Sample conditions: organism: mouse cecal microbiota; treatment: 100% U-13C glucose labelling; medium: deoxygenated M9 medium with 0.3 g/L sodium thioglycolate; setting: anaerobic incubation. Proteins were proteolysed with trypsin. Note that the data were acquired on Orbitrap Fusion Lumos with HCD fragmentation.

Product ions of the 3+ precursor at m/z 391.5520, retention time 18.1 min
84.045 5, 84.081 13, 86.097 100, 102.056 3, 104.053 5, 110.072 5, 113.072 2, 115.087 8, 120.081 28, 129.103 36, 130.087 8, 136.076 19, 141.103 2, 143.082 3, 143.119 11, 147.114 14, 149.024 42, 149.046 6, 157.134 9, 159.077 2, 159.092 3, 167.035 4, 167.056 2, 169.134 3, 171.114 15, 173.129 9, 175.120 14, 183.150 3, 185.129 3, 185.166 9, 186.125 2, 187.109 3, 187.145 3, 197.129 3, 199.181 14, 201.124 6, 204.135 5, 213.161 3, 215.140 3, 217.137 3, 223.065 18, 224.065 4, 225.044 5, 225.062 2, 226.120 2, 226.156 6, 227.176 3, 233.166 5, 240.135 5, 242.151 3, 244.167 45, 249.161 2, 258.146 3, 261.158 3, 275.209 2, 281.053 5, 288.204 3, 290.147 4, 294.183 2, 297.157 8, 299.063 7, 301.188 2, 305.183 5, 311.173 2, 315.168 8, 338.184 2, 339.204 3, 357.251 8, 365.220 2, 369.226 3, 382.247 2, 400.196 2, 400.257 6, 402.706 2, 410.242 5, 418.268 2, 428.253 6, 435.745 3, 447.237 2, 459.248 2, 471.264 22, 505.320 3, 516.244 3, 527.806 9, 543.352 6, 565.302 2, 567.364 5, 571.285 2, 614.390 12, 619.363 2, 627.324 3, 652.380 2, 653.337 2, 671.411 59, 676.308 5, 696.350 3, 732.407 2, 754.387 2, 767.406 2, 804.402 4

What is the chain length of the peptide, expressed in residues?
Length: 10 residues.

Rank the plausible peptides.
AALLKNDWNK
Certainty: near certain

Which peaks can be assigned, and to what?
84.081 K-NH3 immonium; 86.097 L/I immonium; 115.087 a2; 129.103 y1-H2O; 130.087 y1-NH3; 143.082 b2; 147.114 y1; 159.092 W immonium; 261.158 y2; 402.706 y6^2; 447.237 y3; 459.248 y7^2; 676.308 y5; 804.402 y6

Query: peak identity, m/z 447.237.
Ion: y3. m/z: 447.237. Corresponds to the last 3 residues (WNK), charge 1+.

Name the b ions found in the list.
b2.

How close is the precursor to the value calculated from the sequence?
That is an error of -0.7 ppm, since the calculated m/z is 391.5523.

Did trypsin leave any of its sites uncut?
Missed cleavages: 1; C-terminal to K5.